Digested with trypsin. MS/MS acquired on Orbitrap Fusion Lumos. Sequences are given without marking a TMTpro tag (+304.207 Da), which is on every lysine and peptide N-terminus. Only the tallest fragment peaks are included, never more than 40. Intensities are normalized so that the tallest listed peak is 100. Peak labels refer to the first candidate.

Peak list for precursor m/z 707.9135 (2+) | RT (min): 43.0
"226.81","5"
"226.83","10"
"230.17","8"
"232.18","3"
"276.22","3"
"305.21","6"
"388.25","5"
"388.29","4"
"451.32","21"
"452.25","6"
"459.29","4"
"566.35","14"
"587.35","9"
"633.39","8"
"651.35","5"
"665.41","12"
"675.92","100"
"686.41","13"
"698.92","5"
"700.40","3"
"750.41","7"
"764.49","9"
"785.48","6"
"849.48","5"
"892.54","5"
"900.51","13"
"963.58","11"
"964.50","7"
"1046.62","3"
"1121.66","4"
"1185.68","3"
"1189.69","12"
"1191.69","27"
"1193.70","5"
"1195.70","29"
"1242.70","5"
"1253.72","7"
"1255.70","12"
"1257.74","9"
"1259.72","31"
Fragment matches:
y1 451.32
y2 566.35
y3 665.41
y4 764.49
y5 892.54
y6 963.58
b1 452.25
b3 651.35
b4 750.41
b5 849.48
b2-CH4SO 459.29
b3-CH4SO 587.35
b4-CH4SO 686.41
b5-CH4SO 785.48
b6-CH4SO 900.51
precursor-CH4SO(2+) 675.92
whole tag 305.21
Top candidate: M[Oxidation]AQVVDK
Confidence: almost certain, 99%
Elemental formula: C49[13C]14H109N11[15N]4O18S | Mass error: -1.6 ppm | Bonds covered: 6 of 6 | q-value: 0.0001 | Observed mass: 1413.812 Da